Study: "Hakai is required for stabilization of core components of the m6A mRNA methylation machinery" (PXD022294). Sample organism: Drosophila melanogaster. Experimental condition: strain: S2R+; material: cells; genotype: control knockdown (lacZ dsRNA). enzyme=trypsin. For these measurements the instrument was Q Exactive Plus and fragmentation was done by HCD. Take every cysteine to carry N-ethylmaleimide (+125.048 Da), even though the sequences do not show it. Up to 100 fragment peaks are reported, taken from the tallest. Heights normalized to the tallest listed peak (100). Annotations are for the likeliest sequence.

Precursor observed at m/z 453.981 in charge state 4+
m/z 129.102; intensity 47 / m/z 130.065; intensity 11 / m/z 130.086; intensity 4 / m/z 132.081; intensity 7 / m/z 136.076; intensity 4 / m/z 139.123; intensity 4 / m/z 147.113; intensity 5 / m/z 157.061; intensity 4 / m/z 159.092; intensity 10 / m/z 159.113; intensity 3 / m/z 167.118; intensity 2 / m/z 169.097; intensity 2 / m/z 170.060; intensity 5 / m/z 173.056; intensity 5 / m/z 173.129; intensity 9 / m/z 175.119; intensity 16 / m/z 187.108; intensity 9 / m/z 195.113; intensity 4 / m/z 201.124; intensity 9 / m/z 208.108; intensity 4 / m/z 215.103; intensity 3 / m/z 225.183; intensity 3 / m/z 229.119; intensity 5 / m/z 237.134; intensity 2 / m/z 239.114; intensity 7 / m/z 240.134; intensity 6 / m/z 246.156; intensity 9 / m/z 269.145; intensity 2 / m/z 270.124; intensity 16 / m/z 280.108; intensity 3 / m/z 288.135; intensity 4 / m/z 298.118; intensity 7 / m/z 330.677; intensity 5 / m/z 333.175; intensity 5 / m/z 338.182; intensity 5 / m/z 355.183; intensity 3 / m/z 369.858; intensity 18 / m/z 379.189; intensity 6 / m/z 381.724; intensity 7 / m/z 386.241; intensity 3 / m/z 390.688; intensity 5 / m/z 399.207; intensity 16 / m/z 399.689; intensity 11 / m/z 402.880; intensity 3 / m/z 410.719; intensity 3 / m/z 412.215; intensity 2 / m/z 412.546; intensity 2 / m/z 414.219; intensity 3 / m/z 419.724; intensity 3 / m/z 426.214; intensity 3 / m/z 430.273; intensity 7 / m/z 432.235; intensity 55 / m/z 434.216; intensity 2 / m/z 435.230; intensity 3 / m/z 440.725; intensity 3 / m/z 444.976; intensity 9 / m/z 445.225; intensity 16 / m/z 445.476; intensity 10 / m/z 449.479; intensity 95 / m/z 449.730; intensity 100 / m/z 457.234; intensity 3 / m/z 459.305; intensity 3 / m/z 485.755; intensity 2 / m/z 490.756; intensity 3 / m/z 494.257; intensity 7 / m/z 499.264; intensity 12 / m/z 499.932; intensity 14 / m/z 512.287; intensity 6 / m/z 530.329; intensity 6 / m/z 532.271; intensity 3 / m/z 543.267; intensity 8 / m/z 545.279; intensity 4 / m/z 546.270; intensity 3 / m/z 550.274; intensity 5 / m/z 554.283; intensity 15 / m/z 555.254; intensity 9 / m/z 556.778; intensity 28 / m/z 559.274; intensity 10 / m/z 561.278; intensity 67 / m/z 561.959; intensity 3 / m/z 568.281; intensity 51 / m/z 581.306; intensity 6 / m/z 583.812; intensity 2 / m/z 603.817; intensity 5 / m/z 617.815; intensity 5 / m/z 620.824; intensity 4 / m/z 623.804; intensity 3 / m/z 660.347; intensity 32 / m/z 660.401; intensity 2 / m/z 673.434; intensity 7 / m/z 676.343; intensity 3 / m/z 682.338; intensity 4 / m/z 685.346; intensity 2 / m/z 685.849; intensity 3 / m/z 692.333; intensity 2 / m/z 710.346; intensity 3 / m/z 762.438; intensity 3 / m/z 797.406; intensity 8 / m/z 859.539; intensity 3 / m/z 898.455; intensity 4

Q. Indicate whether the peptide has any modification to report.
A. Nope.

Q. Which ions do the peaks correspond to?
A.
175.119: y1 +R
246.156: y2 +A
432.235: y3 +W
561.278: y4 +E
660.347: y5 +V
330.677: y5²⁺
797.406: y6 +H
399.207: y6²⁺
898.455: y7 +T
449.730: y7²⁺
499.264: y8²⁺ +V
333.175: y8³⁺
556.778: y9²⁺ +D
620.824: y10²⁺ +K
414.219: y10³⁺
685.346: y11²⁺ +E
457.234: y11³⁺
499.932: y12³⁺ +K
561.959: y13³⁺ +W
208.108: y3-NH3²⁺
543.267: y4-H2O
440.725: y7-H2O²⁺
490.756: y8-NH3²⁺
676.343: y11-H2O²⁺
298.118: b2-H2O
426.214: b3-H2O
555.254: b4-H2O
399.689: b6-H2O²⁺
568.281: b9-H2O²⁺
617.815: b10-H2O²⁺
682.338: b11-H2O²⁺
288.135: a2
449.479: prec-H2O⁴⁺
173.129: int. VT-CO
187.108: int. DV-CO
201.124: int. VT
215.103: int. DV
229.119: int. VE
237.134: int. HV
239.114: int. TH
338.182: int. VTH
386.241: int. KEK
159.092: immonium W
685.849: y11²⁺ 13C

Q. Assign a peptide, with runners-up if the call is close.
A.
* EWKEKDVTHVEWAR: secure

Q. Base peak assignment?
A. Ion y7²⁺ is the peak at m/z 449.730: the last 7 residues (THVEWAR), charge 2+.

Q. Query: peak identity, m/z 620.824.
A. The ion observed at m/z 620.824 is y10²⁺. It represents the last 10 residues (KDVTHVEWAR), charge 2+.

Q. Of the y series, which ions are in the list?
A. y1, y2, y3, y4, y5, y6, y7, y8, y9, y10, y11, y12 and y13.

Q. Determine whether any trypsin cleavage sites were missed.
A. Yes: after K3 and K5 (2 in all).